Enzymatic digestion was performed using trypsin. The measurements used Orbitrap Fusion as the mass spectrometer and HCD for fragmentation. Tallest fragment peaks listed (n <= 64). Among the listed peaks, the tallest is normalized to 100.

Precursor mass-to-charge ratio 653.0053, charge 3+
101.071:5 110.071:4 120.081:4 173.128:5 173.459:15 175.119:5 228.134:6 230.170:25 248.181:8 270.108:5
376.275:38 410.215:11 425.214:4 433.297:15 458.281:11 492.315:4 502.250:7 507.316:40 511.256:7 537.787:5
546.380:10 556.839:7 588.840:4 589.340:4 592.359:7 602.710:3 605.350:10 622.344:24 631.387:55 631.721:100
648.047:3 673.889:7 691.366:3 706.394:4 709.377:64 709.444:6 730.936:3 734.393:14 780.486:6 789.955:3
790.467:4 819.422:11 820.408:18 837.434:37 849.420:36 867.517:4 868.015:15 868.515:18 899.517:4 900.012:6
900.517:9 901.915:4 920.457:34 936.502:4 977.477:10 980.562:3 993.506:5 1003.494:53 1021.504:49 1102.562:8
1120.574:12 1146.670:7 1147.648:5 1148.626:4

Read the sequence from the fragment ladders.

The precursor at m/z 653.0053 with charge 3+ has a neutral mass of 1955.994 Da.

y series, C-terminal residue first, counted from water plus a proton (19.018):
y1 376.275: +357.257 = K(+229.16)
y2 507.316: +131.041 = M
y3 622.344: +115.028 = D
y4 709.377: +87.033 = S
y5 837.434: +128.057 = Q
y6 936.502: +99.068 = V
From the last y ion up to MH+: 1020.50 = a gap that this step does not resolve

Take a proton (1.007) as the start and read the b series from the N-terminus:
b(n) 458.281: +457.274 = a gap that fits D + L/I, or E + V, or M + P, after taking off the terminal +229.16 (order open)
b(n) 605.350: +147.069 = F
b(n) 734.393: +129.043 = E
b(n) 849.420: +115.027 = D
b(n) 920.457: +71.037 = A
b(n) 1021.504: +101.047 = T
b(n) 1120.574: +99.070 = V

Putting the steps together: {457.274}FEDATVQSDMK[TMT6plex]. This is not a full sequence.

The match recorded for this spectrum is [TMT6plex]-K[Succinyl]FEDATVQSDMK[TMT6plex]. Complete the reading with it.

457.274: [TMT6plex]-K[Succinyl], 457.274 by calculation
The whole peptide comes to 1955.992 Da, against 1955.994 measured.

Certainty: fairly high, 90%
Peaks accounted for: 376.275 y1 | 507.316 y2 | 622.344 y3 | 709.377 y4 | 837.434 y5 | 936.502 y6 | 458.281 b1 | 605.350 b2 | 734.393 b3 | 849.420 b4 | 425.214 b4++ | 920.457 b5 | 1021.504 b6 | 511.256 b6++ | 1120.574 b7 | 691.366 y4-H2O | 819.422 y5-H2O | 820.408 y5-NH3 | 410.215 y5-H2O++ | 1003.494 b6-H2O | 502.250 b6-H2O++ | 1102.562 b7-H2O | 706.394 a3 | 993.506 a6 | 228.134 internal VQ | 101.071 imm Q | 120.081 imm F | 230.170 cleaved tag